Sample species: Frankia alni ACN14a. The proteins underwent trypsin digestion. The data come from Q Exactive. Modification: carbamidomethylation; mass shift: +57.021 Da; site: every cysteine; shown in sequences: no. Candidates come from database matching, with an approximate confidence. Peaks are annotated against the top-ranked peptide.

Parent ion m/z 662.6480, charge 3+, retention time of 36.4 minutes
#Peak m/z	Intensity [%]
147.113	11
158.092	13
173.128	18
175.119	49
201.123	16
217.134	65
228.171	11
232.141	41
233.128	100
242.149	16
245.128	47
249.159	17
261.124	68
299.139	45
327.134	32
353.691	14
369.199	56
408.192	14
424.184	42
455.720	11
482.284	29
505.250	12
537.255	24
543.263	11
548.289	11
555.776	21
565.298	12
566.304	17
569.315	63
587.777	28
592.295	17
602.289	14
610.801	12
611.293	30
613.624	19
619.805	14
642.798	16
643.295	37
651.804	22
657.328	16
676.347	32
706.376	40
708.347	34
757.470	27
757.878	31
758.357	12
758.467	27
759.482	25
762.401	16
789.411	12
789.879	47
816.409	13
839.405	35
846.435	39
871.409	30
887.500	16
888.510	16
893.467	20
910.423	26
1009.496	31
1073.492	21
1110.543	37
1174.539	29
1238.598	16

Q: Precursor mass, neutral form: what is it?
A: Result 1984.922 Da; calc: (m/z − 1.00728) × 3.

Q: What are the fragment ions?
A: 175.119 -> y1, 232.141 -> y2, 369.199 -> y3, 482.284 -> y4, 569.315 -> y5, 706.376 -> y6, 353.691 -> y6(2+), 910.423 -> y8, 455.720 -> y8(2+), 1073.492 -> y9, 537.255 -> y9(2+), 1174.539 -> y10, 587.777 -> y10(2+), 651.804 -> y11(2+), 708.347 -> y12(2+), 789.879 -> y13(2+), 871.409 -> y14(2+), 613.624 -> y15(3+), 245.128 -> b2, 408.192 -> b3, 158.092 -> y1-17, 789.411 -> y7-64, 846.435 -> y8-64, 1009.496 -> y9-64, 505.250 -> y9-64(2+), 1110.543 -> y10-64, 555.776 -> y10-64(2+), 1238.598 -> y11-64, 619.805 -> y11-64(2+), 642.798 -> y11-18(2+), 643.295 -> y11-17(2+), 676.347 -> y12-64(2+), 757.878 -> y13-64(2+), 839.405 -> y14-64(2+), 217.134 -> a2, 173.128 -> int SI-28, 201.123 -> int SI, 233.128 -> int PY-28, 242.149 -> int LQ, 261.124 -> int PY, 299.139 -> int YY-28, 327.134 -> int YY, 424.184 -> int PYY

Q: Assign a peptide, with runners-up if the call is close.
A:
* FPYYLQTYGM[+15.9949]HSIHGR (high)